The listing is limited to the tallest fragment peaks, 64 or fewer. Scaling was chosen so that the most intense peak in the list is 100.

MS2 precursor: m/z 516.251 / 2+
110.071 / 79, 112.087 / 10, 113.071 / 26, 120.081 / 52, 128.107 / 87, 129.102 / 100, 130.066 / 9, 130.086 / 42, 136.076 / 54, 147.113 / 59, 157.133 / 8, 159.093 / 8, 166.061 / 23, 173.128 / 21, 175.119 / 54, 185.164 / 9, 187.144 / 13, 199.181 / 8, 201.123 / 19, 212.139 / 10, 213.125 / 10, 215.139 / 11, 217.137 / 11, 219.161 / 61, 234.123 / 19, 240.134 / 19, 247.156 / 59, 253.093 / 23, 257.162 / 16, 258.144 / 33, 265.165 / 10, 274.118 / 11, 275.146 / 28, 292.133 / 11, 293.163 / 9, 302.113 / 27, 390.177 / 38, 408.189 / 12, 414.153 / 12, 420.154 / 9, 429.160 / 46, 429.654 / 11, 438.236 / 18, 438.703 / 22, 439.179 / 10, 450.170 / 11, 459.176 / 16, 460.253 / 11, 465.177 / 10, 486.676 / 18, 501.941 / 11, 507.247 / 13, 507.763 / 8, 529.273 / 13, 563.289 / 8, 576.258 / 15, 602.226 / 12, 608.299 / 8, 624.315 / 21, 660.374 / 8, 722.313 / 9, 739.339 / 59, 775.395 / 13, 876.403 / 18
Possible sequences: {"[Acetyl]-IHDWYQK": 0.85}
Mods: acetylation on the N-terminus | Elemental formula: C49H66N12O13 | Intensity explained: 53% | Backbone bonds with an ion: 5 of 6 | Protein match: Keratin, type I cytoskeletal 15 (KRT15, P19012) | Residues: 137-143 | Organism: Homo sapiens | Observed mass: 1030.487 Da
Explained peaks: 129.102 = y1-H2O, 128.107 = a1, 110.071 = H immonium, 739.339 = y5, 147.113 = y1, 136.076 = Y immonium, 130.086 = y1-NH3, 390.177 = b3-H2O, 258.144 = y2-NH3, 302.113 = int DW, 253.093 = int HD, 438.703 = y6^2, 624.315 = y4, 438.236 = y3, 876.403 = y6, 257.162 = y2-H2O, 576.258 = b4-H2O, 507.247 = precursor-H2O^2, 408.189 = b3, 274.118 = int DW-CO, 265.165 = a2, 465.177 = int DWY, 722.313 = y5-NH3, 293.163 = b2, 159.093 = W immonium

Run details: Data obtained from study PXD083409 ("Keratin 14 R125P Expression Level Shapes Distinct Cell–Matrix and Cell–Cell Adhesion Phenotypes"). The specimen is from Homo sapiens. Protease for the digest: trypsin. The mass spectrometer used for acquisition was Q Exactive HF.